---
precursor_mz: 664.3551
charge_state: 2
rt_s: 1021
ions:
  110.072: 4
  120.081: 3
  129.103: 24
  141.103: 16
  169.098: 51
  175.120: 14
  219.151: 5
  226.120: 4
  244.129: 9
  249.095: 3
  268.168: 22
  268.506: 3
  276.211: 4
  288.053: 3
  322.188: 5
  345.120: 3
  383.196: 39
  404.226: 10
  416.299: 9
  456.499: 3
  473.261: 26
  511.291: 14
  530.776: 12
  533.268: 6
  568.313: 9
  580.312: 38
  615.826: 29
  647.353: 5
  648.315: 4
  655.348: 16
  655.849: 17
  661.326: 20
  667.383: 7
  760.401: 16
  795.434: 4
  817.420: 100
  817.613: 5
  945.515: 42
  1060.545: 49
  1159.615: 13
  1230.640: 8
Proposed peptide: PAVDKGVQESAAR - 0.99
Mods: none
Molecular formula: C55H94N18O20
Monoisotopic mass: 1326.6892 Da
Error: +4.9 ppm
Share of listed intensity explained: 87%
Backbone bonds with an ion: 10 of 12
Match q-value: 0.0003
From protein: Elongation factor G (C3Y92_19550, A0A4P6HPS9)
Labelled peaks:
- y1, 175.120
- y4, 404.226
- y5, 533.268
- y6, 661.326
- y7, 760.401
- y8, 817.420
- y9, 945.515
- y9^2, 473.261
- y10, 1060.545
- y10^2, 530.776
- y11, 1159.615
- y11^2, 580.312
- y12, 1230.640
- y12^2, 615.826
- b2, 169.098
- b3, 268.168
- b4, 383.196
- b5, 511.291
- b6, 568.313
- b7, 667.383
- b8, 795.434
- a2, 141.103
- precursor-H2O^2, 655.348
- precursor-NH3^2, 655.849
- int DK, 244.129

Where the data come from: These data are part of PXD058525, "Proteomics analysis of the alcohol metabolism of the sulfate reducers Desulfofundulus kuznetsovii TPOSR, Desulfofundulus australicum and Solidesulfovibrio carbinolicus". Conditions of this sample: material: cells; genotype: wild type; treatment: electron donor: ethanol; dose: 20 mM; medium: sulfate basal medium with cobalt and vitamin B12; time: mid-exponential phase. The peptides come from proteins digested with trypsin. For these measurements the instrument was Orbitrap Exploris 480 and fragmentation was done by HCD.